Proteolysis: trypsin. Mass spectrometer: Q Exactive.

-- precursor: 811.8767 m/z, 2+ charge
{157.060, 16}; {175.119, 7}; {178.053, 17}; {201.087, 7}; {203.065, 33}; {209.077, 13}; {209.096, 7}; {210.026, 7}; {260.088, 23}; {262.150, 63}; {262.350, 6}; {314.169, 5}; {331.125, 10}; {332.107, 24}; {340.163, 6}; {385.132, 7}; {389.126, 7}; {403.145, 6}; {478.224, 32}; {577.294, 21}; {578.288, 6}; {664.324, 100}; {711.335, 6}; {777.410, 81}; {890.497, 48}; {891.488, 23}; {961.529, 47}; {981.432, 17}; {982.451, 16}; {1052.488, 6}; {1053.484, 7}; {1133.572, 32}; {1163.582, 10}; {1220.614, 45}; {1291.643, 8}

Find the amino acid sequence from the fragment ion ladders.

Neutral mass 1621.739 Da (precursor m/z 811.8767, 2+).

Reading the y ions from the C-terminus, with water plus a proton (19.018) as the start:
y1 175.119: +156.101 = R
y2 262.150: +87.031 = S
y4 478.224: +216.074 = a gap that could be D + T, or E + S
y5 577.294: +99.070 = V
y6 664.324: +87.030 = S
y7 777.410: +113.086 = L/I
y8 890.497: +113.087 = L/I
y9 961.529: +71.032 = A
y10 1133.572: +172.043 = D(+57.02)
y11 1220.614: +87.042 = S
y12 1291.643: +71.029 = A
From the end of the y ladder to the whole peptide (MH+): 331.10 = an unresolved gap

b series, reading in from the N-terminus, initial value a proton (1.007):
b2 203.065: +202.058 = a gap that could be A + M, or D + S
b3 332.107: +129.042 = E
b4 403.145: +71.038 = A

Result: [gap 202.058]EASD(cam)ALLSV[gap 216.074]SR, incomplete where a mass is shown. I and L are not distinguished.

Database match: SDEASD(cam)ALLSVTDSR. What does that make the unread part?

202.058 = SD (calculated 202.059)
216.074 = TD (calculated 216.075)
Calculated mass 1621.743 Da; observed 1621.739 Da.

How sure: highly likely
Explained peaks: 175.119 = y1, 201.087 = int EA, 203.065 = b2, 260.088 = int SD(cam), 262.150 = y2, 331.125 = int ASD(cam), 332.107 = b3, 385.132 = b4-H2O, 403.145 = b4, 478.224 = y4, 577.294 = y5, 664.324 = y6, 777.410 = y7, 890.497 = y8, 961.529 = y9, 1133.572 = y10, 1220.614 = y11, 1291.643 = y12